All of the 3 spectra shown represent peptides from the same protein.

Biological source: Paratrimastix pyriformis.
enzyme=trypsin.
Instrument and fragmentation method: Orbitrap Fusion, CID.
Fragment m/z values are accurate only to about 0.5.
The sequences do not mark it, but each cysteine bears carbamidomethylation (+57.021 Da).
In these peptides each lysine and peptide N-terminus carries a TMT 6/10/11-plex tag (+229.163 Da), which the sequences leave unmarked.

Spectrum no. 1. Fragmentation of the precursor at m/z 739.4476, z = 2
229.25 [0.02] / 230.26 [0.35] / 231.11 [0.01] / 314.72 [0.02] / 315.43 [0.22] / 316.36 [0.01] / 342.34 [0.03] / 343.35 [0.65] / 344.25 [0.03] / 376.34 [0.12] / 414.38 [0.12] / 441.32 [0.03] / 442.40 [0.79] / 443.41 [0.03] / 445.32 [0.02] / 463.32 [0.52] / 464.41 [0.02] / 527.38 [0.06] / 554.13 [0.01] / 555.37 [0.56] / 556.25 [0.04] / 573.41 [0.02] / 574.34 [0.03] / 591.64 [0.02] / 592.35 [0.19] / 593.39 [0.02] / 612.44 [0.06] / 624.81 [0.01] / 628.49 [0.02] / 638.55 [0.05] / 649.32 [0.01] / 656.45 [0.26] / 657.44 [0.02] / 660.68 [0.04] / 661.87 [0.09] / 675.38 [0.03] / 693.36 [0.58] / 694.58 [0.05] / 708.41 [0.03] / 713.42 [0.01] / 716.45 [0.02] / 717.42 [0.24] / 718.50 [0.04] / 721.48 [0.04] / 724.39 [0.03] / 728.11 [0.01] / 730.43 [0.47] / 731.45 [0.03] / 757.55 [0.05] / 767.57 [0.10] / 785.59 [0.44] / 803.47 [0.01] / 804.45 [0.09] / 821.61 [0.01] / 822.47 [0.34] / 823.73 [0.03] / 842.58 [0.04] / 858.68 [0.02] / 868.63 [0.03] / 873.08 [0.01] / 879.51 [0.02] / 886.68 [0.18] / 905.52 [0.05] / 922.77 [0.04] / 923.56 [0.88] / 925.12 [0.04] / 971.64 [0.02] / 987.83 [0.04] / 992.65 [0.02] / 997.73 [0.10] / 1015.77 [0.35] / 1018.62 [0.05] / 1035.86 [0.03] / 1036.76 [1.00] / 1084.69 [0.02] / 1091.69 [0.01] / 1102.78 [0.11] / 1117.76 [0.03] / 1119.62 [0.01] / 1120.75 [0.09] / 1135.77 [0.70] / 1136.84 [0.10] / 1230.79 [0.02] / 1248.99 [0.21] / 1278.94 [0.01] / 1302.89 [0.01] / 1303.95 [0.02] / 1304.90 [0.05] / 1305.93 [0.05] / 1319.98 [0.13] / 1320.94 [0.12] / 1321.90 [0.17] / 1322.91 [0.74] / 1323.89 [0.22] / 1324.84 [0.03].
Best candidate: LVLTETESK, confident
Interpreted peaks:
  376.34 y1+
  463.32 y2+
  592.35 y3+
  693.36 y4+
  822.47 y5+
  923.56 y6+
  1036.76 y7+
  1135.77 y8+
  343.35 b1+
  442.40 b2+
  555.37 b3+
  656.45 b4+
  785.59 b5+
  886.68 b6+
  1015.77 b7+
  1102.78 b8+
  445.32 y2-H2O+
  574.34 y3-H2O+
  675.38 y4-H2O+
  804.45 y5-H2O+
  905.52 y6-H2O+
  1018.62 y7-H2O+
  1117.76 y8-H2O+
  638.55 b4-H2O+
  767.57 b5-H2O+
  868.63 b6-H2O+
  997.73 b7-H2O+
  315.43 a1+
  414.38 a2+
  527.38 a3+
  628.49 a4+
  757.55 a5+
  730.43 precursor-H2O++
  443.41 b2+ 13C
  464.41 y2+ 13C
  556.25 b3+ 13C
  593.39 y3+ 13C
  657.44 b4+ 13C
  1136.84 y8+ 13C

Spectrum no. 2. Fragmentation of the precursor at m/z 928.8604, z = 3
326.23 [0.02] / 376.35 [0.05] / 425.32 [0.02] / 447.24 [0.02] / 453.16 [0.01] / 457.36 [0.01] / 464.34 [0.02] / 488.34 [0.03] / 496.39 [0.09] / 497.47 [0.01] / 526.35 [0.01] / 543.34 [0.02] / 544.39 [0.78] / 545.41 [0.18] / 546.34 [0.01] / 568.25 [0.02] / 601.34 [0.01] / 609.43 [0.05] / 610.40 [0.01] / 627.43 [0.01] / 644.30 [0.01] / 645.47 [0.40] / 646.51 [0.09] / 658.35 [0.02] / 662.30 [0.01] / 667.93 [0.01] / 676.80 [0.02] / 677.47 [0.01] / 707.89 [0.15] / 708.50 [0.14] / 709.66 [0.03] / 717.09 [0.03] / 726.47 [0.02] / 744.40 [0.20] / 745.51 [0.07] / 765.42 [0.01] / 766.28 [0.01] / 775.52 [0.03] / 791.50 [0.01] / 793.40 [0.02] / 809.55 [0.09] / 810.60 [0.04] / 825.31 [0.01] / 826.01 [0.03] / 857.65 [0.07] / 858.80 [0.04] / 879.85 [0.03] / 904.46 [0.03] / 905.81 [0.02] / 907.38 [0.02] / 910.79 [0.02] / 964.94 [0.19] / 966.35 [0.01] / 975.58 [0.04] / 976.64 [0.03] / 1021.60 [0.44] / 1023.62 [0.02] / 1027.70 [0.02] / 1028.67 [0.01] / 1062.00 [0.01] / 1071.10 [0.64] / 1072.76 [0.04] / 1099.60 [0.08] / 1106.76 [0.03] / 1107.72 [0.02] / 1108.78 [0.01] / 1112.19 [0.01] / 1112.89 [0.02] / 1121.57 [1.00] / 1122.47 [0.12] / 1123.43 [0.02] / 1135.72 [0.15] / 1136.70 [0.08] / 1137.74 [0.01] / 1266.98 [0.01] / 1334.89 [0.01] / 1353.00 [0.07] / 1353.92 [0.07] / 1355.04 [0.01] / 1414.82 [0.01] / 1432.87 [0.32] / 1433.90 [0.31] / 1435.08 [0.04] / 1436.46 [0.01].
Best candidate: AYPTLEACPTVPDLVAIVTPAK, confident
Interpreted peaks:
  376.35 y1+
  544.39 y3+
  645.47 y4+
  744.40 y5+
  857.65 y6+
  1027.70 y8+
  1353.00 y11+
  775.52 b5+
  904.46 b6+
  975.58 b7+
  1135.72 b8+
  1432.87 b11+
  717.09 b11++
  879.85 b14++
  964.94 b16++
  1121.57 b19++
  707.89 b11-H2O++
  545.41 y3+ 13C
  646.51 y4+ 13C
  745.51 y5+ 13C
  858.80 y6+ 13C
  976.64 b7+ 13C
  1028.67 y8+ 13C
  1136.70 b8+ 13C
  1353.92 y11+ 13C
  1433.90 b11+ 13C

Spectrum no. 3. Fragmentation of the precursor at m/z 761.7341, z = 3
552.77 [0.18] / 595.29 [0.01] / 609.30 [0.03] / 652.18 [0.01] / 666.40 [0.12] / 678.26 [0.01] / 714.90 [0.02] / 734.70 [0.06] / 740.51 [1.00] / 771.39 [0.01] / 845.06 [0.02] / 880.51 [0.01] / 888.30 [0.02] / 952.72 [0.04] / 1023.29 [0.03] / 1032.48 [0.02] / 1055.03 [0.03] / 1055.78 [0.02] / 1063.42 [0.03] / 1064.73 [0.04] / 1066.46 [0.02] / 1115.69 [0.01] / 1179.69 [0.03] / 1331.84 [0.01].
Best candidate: IKECDINPLM[Oxidation]AYADR, confident
Interpreted peaks:
  952.72 y8+
  1179.69 y10+
  552.77 b5++
  609.30 b6++
  1331.84 b7+
  666.40 b7++
  1055.03 b14++

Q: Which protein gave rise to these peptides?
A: Acetyl-CoA synthetase (PAPYR_6378, A0ABQ8UIG0).

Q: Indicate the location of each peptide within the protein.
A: AYPTLEACPTVPDLVAIVTPAK (58-79), LVLTETESK (492-500), IKECDINPLMAYADR (682-696).

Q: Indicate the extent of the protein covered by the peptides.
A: 46 of 901 residues; coverage 5%.